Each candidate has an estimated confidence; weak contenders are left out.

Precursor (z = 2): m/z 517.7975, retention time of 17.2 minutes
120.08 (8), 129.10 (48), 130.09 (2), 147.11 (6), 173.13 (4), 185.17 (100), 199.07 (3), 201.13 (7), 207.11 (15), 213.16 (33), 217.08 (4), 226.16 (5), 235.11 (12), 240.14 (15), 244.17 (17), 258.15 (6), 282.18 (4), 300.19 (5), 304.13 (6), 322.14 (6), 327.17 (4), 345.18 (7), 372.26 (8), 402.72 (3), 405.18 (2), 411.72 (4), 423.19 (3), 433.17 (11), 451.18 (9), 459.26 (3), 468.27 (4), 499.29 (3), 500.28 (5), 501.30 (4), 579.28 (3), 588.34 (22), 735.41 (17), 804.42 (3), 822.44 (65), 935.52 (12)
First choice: VLSFSEKPK [0.99]
PTMs: none
Molecular formula: C48H79N11O14
Error: -0.3 ppm
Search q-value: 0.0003
Measured neutral mass: 1033.580 Da
Order taken from the database: none
Ion assignments:
120.08 8 imm(F)
129.10 48 y1-18
130.09 2 y1-17
147.11 6 y1
173.13 4 internal-LS-28
185.17 100 a2
199.07 3 internal-SE-18
201.13 7 internal-LS
207.11 15 internal-SF-28
213.16 33 b2
217.08 4 internal-SE
226.16 5 y2-18
235.11 12 internal-SF
240.14 15 internal-EK-18
244.17 17 y2
258.15 6 internal-EK
282.18 4 b3-18
300.19 5 b3
304.13 6 internal-SFS-18
322.14 6 internal-SFS
327.17 4 internal-SEK-18
345.18 7 internal-SEK
372.26 8 y3
402.72 3 y7-18^2
405.18 2 none
411.72 4 y7^2
423.19 3 none
433.17 11 none
451.18 9 internal-SFSE
459.26 3 y8-18^2
468.27 4 y8^2
499.29 3 none
500.28 5 none
501.30 4 y4
579.28 3 none
588.34 22 y5
735.41 17 y6
804.42 3 y7-18
822.44 65 y7
935.52 12 y8

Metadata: The peptides result from digestion with trypsin. The method of fragmentation was HCD.